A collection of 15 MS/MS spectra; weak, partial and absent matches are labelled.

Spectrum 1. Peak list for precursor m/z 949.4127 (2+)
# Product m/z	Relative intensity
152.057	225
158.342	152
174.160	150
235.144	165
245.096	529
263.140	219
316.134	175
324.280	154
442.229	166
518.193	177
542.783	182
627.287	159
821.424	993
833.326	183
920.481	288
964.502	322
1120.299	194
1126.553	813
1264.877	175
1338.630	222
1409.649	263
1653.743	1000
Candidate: DEPM(+15.99)ASDSEVPFGELMK 0.90
Explained intensity: 53%
Bonds covered: 5 of 16
Order not shown by the fragments: D1-E2, P3-M4, S6-E9, P11-K17
Marked peaks: y15 1653.743; y7 821.424; internal PM(+15.99) 245.096; y8 920.481; y13 1409.649; y12 1338.630; internal PM(+15.99)ASD 518.193; internal PM(+15.99)A 316.134

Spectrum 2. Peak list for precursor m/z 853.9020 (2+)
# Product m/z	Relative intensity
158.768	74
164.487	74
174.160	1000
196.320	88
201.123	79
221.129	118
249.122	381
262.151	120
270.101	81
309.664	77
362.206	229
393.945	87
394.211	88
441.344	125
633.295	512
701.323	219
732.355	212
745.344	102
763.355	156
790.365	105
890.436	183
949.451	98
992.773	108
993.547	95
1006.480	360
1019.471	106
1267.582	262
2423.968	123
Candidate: (-17.03)-QQSINFGSVVTDSEGR 0.90
Explained intensity: 23%
Bonds covered: 4 of 15
Order not shown by the fragments: Q1-I4, N5-F6, S8-V9, V10-R16
Marked peaks: y10 1006.480; y12 1267.582; b6 701.323; y7 763.355; y7-18 745.344; y9 949.451

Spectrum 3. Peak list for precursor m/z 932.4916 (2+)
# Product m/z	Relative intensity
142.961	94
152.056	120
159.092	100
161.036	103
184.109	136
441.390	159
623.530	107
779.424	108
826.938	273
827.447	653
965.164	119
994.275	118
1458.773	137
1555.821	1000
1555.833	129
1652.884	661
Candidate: NPPPPVNFVEWEGLLR 0.60; or another sequence or form 0.40
Marked peaks: y13 1555.821; y14 1652.884; y14^2 826.938; y12 1458.773; a2 184.109; Imm-W 159.092

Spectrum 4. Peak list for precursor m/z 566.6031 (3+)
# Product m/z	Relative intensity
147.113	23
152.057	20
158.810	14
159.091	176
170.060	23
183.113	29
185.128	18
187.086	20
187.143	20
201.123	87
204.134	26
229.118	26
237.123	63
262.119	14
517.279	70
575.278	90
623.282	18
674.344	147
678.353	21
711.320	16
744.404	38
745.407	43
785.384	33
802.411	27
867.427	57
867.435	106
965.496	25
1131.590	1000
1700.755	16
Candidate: KTDFMSWQVDQQGK 0.90
Explained intensity: 24%
Bonds covered: 6 of 13
Order not shown by the fragments: K1-M5, S6-W7, D10-Q12
Marked peaks: Imm-W 159.091; y6 674.344; y5 575.278; y7-17 785.384; y7 802.411; y2 204.134; y1 147.113; b5 623.282

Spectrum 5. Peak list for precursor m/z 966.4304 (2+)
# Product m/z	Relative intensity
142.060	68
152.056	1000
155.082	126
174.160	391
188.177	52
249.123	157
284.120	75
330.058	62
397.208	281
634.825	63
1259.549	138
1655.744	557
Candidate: FEPGELNEEFDIDYSK 0.60; or another sequence or form 0.40
Marked peaks: y14 1655.744; y3 397.208; a2 249.123; y10 1259.549

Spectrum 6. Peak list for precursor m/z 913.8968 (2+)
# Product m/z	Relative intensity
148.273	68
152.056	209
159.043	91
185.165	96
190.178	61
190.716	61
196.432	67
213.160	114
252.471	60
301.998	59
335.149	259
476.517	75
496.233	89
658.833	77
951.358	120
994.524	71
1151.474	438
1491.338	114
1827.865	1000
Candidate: VLGENYSIQDEEDC(+57.02)R 0.90
Explained intensity: 36%
Bonds covered: 4 of 14
Order not shown by the fragments: V1-L2, G3-Y6, S7-I8, Q9-D13, C14-R15
Marked peaks: y9 1151.474; y2 335.149; y7 951.358; b2 213.160; a2 185.165; b5-17 496.233

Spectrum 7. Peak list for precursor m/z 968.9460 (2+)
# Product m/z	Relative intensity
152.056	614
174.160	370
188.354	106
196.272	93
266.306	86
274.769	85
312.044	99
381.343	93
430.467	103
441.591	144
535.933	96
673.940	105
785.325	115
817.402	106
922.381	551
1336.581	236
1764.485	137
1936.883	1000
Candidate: GLETTVDWLHEYAC(+57.02)SR 0.60; or another sequence or form 0.40
Marked peaks: p 1936.883; y7 922.381; y10 1336.581; y6 785.325

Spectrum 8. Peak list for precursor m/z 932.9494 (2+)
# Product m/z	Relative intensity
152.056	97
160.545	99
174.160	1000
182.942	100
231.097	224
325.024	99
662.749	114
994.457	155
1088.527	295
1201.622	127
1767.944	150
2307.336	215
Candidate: TEFASQLDEAEVEQLR 0.60; or another sequence or form 0.40
Marked peaks: y9 1088.527; b2 231.097; y10 1201.622

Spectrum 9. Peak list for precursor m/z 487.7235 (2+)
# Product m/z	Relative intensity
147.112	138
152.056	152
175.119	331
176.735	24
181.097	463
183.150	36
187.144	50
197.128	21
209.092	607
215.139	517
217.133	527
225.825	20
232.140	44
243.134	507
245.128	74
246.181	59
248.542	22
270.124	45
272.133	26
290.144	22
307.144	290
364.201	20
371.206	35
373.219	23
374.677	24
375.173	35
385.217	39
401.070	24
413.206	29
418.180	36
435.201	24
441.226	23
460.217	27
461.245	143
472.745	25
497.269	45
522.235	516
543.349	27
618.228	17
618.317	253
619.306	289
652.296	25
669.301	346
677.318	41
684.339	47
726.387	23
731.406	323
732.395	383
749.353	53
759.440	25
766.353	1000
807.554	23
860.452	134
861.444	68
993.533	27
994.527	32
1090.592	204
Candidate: (-17.03)-QPPFSQC(+57.02)K 0.99
Explained intensity: 48%
Bonds covered: 6 of 7
Order not shown by the fragments: Q1-P2
Marked peaks: y6 766.353; b2 209.092; internal PF-28 217.133; y4 522.235; a2 181.097; y5 669.301; y2 307.144; y1 147.112; internal PF 245.128; internal PFSQ 460.217; y3 435.201; y6-18^2 374.677

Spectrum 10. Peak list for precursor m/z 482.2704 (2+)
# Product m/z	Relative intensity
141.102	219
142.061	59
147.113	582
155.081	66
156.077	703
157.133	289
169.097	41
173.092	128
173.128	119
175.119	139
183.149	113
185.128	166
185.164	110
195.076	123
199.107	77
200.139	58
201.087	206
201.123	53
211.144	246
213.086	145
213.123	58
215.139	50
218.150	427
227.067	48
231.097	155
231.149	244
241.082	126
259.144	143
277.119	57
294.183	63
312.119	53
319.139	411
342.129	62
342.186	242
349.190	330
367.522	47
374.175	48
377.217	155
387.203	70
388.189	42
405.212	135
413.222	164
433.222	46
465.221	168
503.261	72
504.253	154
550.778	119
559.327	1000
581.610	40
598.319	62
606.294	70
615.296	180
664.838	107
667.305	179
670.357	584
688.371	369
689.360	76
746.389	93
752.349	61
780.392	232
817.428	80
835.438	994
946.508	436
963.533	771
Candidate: KFEPLMAK 0.99
Explained intensity: 53%
Bonds covered: 6 of 7
Order not shown by the fragments: P4-L5
Marked peaks: y5 559.327; y7 835.438; p 963.533; y6-18 670.357; y1 147.113; y2 218.150; y6 688.371; y3 349.190; internal PL 211.144; internal PLM 342.186; internal PLMA 413.222; a3 377.217; b2-17 259.144; b3 405.212; internal PL-28 183.149; b6 746.389; b7 817.428; b3-18 387.203; b5-17 598.319; y2-18 200.139; internal FE 277.119; y2-17 201.123; b3-17 388.189

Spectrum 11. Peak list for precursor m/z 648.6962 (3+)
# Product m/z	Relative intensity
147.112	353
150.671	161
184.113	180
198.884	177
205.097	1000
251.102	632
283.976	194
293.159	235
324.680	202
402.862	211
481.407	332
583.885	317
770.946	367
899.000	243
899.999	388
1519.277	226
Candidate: FGAQC(+57.02)VDLRPSIQVLLK 0.90
Explained intensity: 44%
Bonds covered: 5 of 16
Order not shown by the fragments: A3-Q4, C5-D7, L8-L16
Marked peaks: b2 205.097; y13^2 770.946; y1 147.112; y10^2 583.885; y16^2 899.000

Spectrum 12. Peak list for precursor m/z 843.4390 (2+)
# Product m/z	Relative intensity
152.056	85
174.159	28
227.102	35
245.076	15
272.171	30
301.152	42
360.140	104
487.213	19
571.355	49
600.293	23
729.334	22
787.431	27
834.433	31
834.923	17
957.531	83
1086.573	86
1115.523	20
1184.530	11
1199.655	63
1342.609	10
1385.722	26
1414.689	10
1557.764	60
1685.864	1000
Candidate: KGDGEIEGLTDSVLPR 0.99
Explained intensity: 85%
Bonds covered: 8 of 15
Order not shown by the fragments: G2-D3, G4-E5, G8-L9, T10-D11, S12-L14, P15-R16
Marked peaks: p 1685.864; y10 1086.573; y9 957.531; y11 1199.655; y15 1557.764; y5 571.355; b3 301.152; p-18^2 834.433; y2 272.171; y7 787.431; y13 1385.722; b6 600.293; b7 729.334; b11 1115.523; b5 487.213; p-17^2 834.923; b12-18 1184.530; b14 1414.689

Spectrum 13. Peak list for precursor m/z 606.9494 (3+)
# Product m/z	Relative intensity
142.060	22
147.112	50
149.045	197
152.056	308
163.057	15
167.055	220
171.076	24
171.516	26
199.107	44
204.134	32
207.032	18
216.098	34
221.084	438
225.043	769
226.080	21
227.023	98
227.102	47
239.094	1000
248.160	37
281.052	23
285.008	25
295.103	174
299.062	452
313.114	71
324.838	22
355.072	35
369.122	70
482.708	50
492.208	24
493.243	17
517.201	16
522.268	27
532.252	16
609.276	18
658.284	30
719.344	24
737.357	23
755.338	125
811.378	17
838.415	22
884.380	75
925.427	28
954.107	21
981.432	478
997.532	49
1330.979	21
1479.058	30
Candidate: SPHTVTNTPEFDNMTK 0.99
Explained intensity: 17%
Bonds covered: 8 of 15
Order not shown by the fragments: S1-V5, T6-N7, F11-D12, N13-M14
Marked peaks: y8 981.432; y6 755.338; y7 884.380; y8-17^2 482.708; y1 147.112; y2 248.160; b5 522.268; b7-18 719.344; b7 737.357; y4 493.243

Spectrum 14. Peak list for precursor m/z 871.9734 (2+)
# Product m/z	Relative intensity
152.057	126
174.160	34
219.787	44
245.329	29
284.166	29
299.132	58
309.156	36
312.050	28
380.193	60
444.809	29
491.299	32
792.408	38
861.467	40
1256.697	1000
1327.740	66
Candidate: ASASVAPGLQSSASAAVIR 0.60; or another sequence or form 0.40
Marked peaks: y13 1256.697; y14 1327.740; b4-18 299.132; y9 861.467

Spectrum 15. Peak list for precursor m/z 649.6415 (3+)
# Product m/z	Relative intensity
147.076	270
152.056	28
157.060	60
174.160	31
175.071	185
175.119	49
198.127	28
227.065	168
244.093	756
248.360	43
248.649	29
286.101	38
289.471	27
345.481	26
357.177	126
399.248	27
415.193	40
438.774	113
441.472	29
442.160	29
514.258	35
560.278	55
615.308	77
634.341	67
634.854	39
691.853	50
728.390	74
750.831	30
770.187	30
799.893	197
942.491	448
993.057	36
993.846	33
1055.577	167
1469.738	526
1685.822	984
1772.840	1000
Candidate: SSSSESDEFDRGYIVLR 0.99
Explained intensity: 72%
Bonds covered: 8 of 16
Order not shown by the fragments: E8-D10, R11-L16
Marked peaks: y15 1772.840; y14 1685.822; b3-18 244.093; y12 1469.738; a2 147.076; y13^2 799.893; b2 175.071; y7^2 438.774; y10^2 634.341; b2-18 157.060; y11^2 691.853; y1 175.119

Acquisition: The biological material was derived from Caenorhabditis elegans. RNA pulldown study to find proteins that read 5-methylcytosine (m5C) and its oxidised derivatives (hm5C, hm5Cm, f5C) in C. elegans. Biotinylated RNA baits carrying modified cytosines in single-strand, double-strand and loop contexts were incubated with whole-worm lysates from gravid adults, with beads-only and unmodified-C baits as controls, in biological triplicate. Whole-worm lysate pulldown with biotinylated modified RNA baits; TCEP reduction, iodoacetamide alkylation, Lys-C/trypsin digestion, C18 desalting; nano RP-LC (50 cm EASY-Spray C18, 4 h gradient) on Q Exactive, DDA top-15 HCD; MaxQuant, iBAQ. The proteins were cleaved with trypsin. Which instrument? Q Exactive. Fragment m/z values are singly charged equivalents where a charge could be assigned, and as recorded otherwise.